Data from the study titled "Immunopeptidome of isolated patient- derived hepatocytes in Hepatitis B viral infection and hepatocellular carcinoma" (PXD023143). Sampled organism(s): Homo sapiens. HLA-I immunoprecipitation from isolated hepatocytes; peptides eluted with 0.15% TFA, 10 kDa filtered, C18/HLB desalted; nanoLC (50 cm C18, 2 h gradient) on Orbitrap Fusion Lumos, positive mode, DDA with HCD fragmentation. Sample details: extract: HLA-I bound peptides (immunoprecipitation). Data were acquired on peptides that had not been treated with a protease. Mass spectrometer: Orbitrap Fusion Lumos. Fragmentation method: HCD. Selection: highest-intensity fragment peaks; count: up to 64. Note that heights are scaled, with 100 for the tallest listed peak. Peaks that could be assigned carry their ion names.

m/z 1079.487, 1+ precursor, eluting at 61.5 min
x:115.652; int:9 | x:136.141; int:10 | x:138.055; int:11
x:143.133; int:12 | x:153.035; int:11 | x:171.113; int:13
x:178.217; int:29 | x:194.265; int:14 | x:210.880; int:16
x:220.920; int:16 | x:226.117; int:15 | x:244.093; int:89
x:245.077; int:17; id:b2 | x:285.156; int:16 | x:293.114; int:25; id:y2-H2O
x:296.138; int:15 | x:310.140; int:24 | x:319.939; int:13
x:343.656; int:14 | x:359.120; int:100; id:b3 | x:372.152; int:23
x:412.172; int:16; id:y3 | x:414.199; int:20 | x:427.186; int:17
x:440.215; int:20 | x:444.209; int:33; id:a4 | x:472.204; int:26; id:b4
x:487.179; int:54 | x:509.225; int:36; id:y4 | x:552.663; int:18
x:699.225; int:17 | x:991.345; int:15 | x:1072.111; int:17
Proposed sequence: DENIVPTEY, probability 99%
Modifications: none; Calculated mass: 1078.4819 Da; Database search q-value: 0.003; Protein's organism: Homo sapiens; Residues the ladder does not order: D1-E2, T7-Y9